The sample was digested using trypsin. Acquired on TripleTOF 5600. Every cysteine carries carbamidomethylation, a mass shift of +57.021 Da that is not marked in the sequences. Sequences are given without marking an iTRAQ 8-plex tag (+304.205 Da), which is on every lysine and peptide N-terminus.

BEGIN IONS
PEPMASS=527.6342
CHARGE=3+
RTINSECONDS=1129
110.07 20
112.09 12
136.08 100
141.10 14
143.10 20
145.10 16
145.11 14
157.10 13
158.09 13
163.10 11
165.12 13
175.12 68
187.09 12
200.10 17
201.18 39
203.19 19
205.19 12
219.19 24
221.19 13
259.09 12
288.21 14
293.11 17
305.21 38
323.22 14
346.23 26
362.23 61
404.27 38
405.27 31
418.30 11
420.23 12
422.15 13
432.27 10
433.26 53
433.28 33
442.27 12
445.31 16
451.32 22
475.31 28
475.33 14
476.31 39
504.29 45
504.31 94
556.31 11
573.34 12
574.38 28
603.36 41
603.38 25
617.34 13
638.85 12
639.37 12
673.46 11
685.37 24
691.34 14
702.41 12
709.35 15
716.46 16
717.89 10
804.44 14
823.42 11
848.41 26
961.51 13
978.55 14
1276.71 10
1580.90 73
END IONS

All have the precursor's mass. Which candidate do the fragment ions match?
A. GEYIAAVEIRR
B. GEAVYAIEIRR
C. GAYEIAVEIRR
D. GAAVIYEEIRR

D
The counts of b and y ions that match are 3 for A, 3 for B, 4 for C and 8 for D.

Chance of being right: 99%
Marked peaks:
136.08  Imm-Y
504.31  b(3)
175.12  y(1)
362.23  b(1)
433.26  b(2)
476.31  a(3)
405.27  a(2)
848.41  y(6)-NH3
603.38  b(4)
685.37  y(5)-NH3
716.46  b(5)
978.55  y(7)
961.51  y(7)-NH3
158.09  y(1)-NH3
573.34  y(4)
112.09  Imm-R-NH3
556.31  y(4)-NH3